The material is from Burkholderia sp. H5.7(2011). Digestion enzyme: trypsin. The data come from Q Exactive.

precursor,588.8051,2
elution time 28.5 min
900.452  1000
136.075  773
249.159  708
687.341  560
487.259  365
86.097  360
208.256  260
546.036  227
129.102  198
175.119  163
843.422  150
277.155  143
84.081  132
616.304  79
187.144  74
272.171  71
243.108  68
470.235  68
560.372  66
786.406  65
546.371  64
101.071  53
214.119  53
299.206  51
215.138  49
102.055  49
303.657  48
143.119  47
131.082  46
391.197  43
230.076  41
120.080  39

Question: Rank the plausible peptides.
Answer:
1) YLGGVAEPSQR (confidence 99%)

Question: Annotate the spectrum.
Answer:
L/I immonium	86.097
Q immonium	101.071
E immonium	102.055
Y immonium	136.075
y1	175.119
internal GGV	214.119
a2	249.159
b2	277.155
b4	391.197
y4-NH3	470.235
y4	487.259
y5	616.304
y6	687.341
y7	786.406
y9	900.452

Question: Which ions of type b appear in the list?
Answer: b2 and b4.

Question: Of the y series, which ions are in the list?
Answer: y1, y4, y5, y6, y7 and y9.

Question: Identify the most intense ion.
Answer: Peak at m/z 900.452, assigned y9: the last 9 residues (GGVAEPSQR), charge 1+.